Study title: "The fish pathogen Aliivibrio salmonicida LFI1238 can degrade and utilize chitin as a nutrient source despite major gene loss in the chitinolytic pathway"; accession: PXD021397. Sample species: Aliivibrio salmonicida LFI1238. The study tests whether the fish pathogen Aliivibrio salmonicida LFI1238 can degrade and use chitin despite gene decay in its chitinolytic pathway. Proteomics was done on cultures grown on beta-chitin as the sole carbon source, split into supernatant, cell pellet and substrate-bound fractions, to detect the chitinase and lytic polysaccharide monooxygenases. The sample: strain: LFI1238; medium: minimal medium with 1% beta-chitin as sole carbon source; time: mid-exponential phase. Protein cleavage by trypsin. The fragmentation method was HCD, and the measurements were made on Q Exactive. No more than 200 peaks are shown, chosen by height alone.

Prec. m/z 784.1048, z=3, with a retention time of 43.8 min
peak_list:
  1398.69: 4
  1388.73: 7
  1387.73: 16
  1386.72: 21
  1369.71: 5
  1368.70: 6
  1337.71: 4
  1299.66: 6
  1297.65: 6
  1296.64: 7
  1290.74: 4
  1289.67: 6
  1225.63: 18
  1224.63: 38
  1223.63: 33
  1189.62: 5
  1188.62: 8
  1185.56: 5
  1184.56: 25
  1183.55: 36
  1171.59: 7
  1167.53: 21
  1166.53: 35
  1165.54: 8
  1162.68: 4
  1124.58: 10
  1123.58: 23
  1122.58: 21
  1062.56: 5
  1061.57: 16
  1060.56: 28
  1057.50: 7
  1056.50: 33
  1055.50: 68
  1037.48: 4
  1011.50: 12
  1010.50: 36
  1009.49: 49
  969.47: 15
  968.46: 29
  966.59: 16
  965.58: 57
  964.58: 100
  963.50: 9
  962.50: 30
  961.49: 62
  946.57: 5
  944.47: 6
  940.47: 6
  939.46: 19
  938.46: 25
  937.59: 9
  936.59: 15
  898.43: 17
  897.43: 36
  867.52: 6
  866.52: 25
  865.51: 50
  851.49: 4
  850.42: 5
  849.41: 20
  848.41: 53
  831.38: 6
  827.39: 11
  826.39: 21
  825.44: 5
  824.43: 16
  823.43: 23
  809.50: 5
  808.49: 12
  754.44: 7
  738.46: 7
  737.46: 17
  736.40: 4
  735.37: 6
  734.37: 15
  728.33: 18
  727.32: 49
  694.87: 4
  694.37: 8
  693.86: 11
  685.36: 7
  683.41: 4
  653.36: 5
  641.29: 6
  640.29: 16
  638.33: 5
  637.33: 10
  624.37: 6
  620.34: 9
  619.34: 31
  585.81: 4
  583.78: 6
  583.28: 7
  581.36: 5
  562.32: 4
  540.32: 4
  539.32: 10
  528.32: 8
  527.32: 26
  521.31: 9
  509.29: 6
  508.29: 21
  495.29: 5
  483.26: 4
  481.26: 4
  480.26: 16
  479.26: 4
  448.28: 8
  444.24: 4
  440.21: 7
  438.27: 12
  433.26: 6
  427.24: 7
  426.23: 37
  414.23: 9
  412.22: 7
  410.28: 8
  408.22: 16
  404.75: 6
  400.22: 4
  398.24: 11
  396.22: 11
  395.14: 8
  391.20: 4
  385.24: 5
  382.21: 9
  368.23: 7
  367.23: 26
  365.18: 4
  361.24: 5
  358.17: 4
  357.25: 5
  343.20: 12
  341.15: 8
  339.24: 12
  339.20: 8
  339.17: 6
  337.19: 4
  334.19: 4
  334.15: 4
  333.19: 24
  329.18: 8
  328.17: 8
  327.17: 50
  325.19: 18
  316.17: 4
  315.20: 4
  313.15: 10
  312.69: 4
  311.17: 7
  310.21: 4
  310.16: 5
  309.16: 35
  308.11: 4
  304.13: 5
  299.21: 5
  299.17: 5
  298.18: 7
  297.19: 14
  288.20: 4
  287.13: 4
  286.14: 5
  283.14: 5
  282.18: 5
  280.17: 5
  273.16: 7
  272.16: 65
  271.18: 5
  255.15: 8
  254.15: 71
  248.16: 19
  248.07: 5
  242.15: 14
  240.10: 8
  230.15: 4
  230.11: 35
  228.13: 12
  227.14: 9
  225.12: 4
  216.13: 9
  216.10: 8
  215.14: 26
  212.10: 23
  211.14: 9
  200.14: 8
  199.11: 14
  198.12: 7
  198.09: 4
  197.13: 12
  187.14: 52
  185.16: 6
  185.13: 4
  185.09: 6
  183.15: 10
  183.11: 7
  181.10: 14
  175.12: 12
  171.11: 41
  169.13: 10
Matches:
1. KGLDLPIAGVPTQVINDGNSITK 99%
Monoisotopic mass: 2349.2904 Da; Mass error: +0.9 ppm; Intensity explained: 43%; Cleavages seen: 19 of 22; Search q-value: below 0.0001; From protein: Na(+)-translocating NADH-quinone reductase subunit A (nqrA, B6EIC3); Location: 6-28
Fragment matches:
- b(4)-NH3++, 199.11
- int. AGV, 228.13
- y(2)-H2O, 230.15
- int. IAG, 242.15
- y(2), 248.16
- int. GVP, 254.15
- int. GVP M+1, 255.15
- int. VPT-H2O, 280.17
- b(3)-NH3, 282.18
- int. GLD, 286.14
- int. VPT, 298.18
- b(3), 299.21
- int. PTQ-H2O, 309.16
- int. PTQ-H2O M+1, 310.16
- int. TQV-H2O, 311.17
- b(6)++, 312.69
- int. AGVP, 325.19
- int. PTQ, 327.17
- int. PTQ M+1, 328.17
- int. TQV, 329.18
- int. PIAG, 339.20
- y(3), 361.24
- b(4)-H2O, 396.22
- b(8)++, 404.75
- b(4), 414.23
- int. VPTQ, 426.23
- int. VPTQ M+1, 427.24
- b(9)++, 433.26
- int. PIAGV, 438.27
- y(4), 448.28
- b(5), 527.32
- b(5) M+1, 528.32
- int. PTQVI, 539.32
- int. PTQVI M+1, 540.32
- y(5), 562.32
- y(11)-H2O++, 585.81
- y(6), 619.34
- y(6) M+1, 620.34
- b(6), 624.37
- int. PTQVIN, 653.36
- y(13)-NH3++, 685.36
- y(13)++, 693.86
- y(13)++ M+1, 694.37
- y(13)++ M+2, 694.87
- y(7), 734.37
- y(7) M+1, 735.37
- b(7), 737.46
- b(7) M+1, 738.46
- b(8), 808.49
- b(8) M+1, 809.50
- y(8)-NH3, 831.38
- y(8), 848.41
- y(8) M+1, 849.41
- y(8) M+2, 850.42
- b(9), 865.51
- b(9) M+1, 866.52
- b(9) M+2, 867.52
- a(10), 936.59
- a(10) M+1, 937.59
- y(9)-NH3, 944.47
- b(10)-H2O, 946.57
- y(9), 961.49
- y(9) M+1, 962.50
- y(9) M+2, 963.50
- b(10), 964.58
- b(10) M+1, 965.58
- b(10) M+2, 966.59
- y(10), 1060.56
- y(10) M+1, 1061.57
- y(10) M+2, 1062.56
- b(12), 1162.68
- y(11)-NH3, 1171.59
- y(11), 1188.62
- y(11) M+1, 1189.62
- y(12), 1289.67
- b(13), 1290.74
- y(13)-H2O, 1368.70
- y(13)-H2O M+1, 1369.71
- y(13), 1386.72
- y(13) M+1, 1387.73
- y(13) M+2, 1388.73
Likely also present: GATITLADSVEGYIR, 2+, precursor 783.41. Ions: y(1) 175.12, b(3) 230.11, y(2) 288.20, b(4) 343.20, b(5) 444.24, y(4) 508.29, y(5) 637.33, y(6) 736.40, y(7) 823.43, y(8) 938.46, y(9) 1009.49, y(10) 1122.58, y(11) 1223.63